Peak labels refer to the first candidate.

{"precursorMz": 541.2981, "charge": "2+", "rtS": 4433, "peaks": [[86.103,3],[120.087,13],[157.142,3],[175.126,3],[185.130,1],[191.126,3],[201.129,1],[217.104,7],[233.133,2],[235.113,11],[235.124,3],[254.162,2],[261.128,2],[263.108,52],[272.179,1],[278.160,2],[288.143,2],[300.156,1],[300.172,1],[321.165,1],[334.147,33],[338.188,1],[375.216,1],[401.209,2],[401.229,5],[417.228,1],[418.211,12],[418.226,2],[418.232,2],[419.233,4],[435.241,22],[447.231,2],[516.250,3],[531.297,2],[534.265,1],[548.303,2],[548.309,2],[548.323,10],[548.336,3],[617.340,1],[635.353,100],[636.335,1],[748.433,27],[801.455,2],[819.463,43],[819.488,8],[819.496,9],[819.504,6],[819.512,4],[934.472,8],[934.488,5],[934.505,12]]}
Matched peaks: y1 +R 175.126 | y2 +Y 338.188 | y3 +P 435.241 | y4 +L 548.323 | y5 +S 635.353 | y6 +I 748.433 | y7 +A 819.463 | y8 +D 934.505 | b2 +FD 263.108 | b3 +A 334.147 | b4 +I 447.231 | b5 +S 534.265 | y2-NH3 321.165 | y3-H2O 417.228 | y3-NH3 418.211 | y4-NH3 531.297 | y5-H2O 617.340 | y7-H2O 801.455 | y7-H2O²⁺ 401.229 | b5-H2O 516.250 | a2 235.113 | a4 419.233 | internal AI 185.130 | internal IS 201.129 | internal PY-CO 233.133 | internal PY 261.128 | internal DAI 300.156
Match: FDAISLPYR
Confidence: very strong, 99%
Alternative assignments: n/a
Mods: none
Matched intensity: 79%
Backbone bonds with an ion: 8 of 8
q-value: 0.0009
Source protein: Serpin B10-like protein (A0A1U9XB38)
Stretches of unproven order: none

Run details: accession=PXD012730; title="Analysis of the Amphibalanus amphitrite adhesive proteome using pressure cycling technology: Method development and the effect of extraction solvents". The sample was prepared from Amphibalanus amphitrite. Sample details: material: adhesive (gummy glue). The peptides come from proteins digested with trypsin. Source instrument: TripleTOF 5600.